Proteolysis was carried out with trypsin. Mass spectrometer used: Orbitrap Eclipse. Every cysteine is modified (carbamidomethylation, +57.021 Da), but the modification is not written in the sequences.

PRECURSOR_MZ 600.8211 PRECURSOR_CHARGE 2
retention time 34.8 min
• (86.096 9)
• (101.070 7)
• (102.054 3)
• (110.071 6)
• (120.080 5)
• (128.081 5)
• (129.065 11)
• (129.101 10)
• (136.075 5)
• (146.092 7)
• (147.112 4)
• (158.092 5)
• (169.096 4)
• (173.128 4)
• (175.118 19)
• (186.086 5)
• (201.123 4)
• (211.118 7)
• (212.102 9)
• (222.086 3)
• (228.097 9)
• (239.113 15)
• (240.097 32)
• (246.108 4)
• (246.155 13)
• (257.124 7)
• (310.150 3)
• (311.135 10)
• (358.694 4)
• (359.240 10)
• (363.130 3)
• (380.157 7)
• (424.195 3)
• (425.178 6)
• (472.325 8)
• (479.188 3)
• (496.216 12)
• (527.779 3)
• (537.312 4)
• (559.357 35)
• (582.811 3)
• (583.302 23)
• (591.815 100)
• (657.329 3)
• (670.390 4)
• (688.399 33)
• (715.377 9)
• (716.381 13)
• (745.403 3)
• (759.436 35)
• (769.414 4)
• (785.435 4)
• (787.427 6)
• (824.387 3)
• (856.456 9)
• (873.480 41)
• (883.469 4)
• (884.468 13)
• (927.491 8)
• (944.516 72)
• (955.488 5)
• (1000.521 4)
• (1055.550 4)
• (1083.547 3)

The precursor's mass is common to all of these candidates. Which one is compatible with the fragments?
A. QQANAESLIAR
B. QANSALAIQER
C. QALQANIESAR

The peptide is QQANAESLIAR (A). b and y ions with a match: 11 for A, 2 for B and 3 for C.

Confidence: very high
Peak labels: Imm-L/I 86.096 | a1 101.070 | Imm-E 102.054 | y1-NH3 158.092 | int(SL-CO) 173.128 | y1 175.118 | int(AN) 186.086 | int(SL) 201.123 | b2-H2O 239.113 | b2-NH3 240.097 | y2 246.155 | b2 257.124 | b3-H2O 310.150 | b3-NH3 311.135 | y3 359.240 | b4-H2O 424.195 | b4-NH3 425.178 | y4 472.325 | b5-NH3 496.216 | y5 559.357 | precursor-H2O++ 591.815 | y6-H2O 670.390 | y6 688.399 | y7 759.436 | b8-H2O 824.387 | y8-NH3 856.456 | y8 873.480 | y9-NH3 927.491 | y9 944.516 | b9 955.488 | y10-NH3 1055.550